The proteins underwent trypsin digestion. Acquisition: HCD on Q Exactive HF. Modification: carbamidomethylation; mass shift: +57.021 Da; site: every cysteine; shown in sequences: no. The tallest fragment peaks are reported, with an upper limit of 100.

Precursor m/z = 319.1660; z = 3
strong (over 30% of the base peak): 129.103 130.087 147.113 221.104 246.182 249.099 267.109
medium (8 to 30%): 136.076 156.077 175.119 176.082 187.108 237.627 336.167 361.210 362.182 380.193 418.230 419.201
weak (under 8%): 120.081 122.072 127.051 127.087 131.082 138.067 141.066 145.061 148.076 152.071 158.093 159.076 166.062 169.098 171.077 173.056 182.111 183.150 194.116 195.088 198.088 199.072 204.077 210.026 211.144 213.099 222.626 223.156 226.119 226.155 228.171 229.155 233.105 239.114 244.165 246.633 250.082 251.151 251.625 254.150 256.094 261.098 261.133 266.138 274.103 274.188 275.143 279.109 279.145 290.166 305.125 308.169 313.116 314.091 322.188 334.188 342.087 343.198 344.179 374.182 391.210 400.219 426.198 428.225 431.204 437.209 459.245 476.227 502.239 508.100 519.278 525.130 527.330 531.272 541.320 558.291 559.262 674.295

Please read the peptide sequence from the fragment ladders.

The precursor is at m/z 319.1660, its charge is 3+, and its neutral mass is 954.476 Da.

y ladder, read from the C-terminal end, beginning with water plus a proton (19.018):
y1 147.113: +128.095 = K
y2 246.182: +99.069 = V
y3 361.210: +115.028 = D
y4 418.230: +57.020 = G
y5 519.278: +101.048 = T
What remains between the final y ion and the whole peptide (MH+)? 436.21 = a stretch that the mass alone does not identify

The b series is read from the N-terminus and starts from a proton (1.007):
b2 267.109: +266.102 = maybe E + H; order not shown
b3 380.193: +113.084 = L/I

Joining the ladders at b 380.193 and y 519.278: 57.02 = G

What the steps support is (266.102 Da)LGTGDVK; they leave the rest open. I and L are not distinguished.

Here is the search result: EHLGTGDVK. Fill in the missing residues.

Gap 266.102 -> EH (266.102)
Total: 954.477 Da calculated, 954.476 Da from the precursor.

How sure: 99%
Annotated peaks: {"y1-H2O": 129.103, "y1-NH3": 130.087, "internal GT-CO": 131.082, "internal GT-H2O": 141.066, "internal GD-CO": 145.061, "y1": 147.113, "internal GT": 159.076, "internal GD": 173.056, "internal HL-CO": 223.156, "y2-H2O": 228.171, "y2-NH3": 229.155, "a2": 239.114, "y2": 246.182, "b2-H2O": 249.099, "internal HL": 251.151, "internal TGD-H2O": 256.094, "b2": 267.109, "internal TGD": 274.103, "y3-H2O": 343.198, "y3-NH3": 344.179, "y3": 361.210, "b3-H2O": 362.182, "b3": 380.193, "y4-H2O": 400.219, "y4": 418.230, "b4-H2O": 419.201, "y5": 519.278, "y6-H2O": 558.291}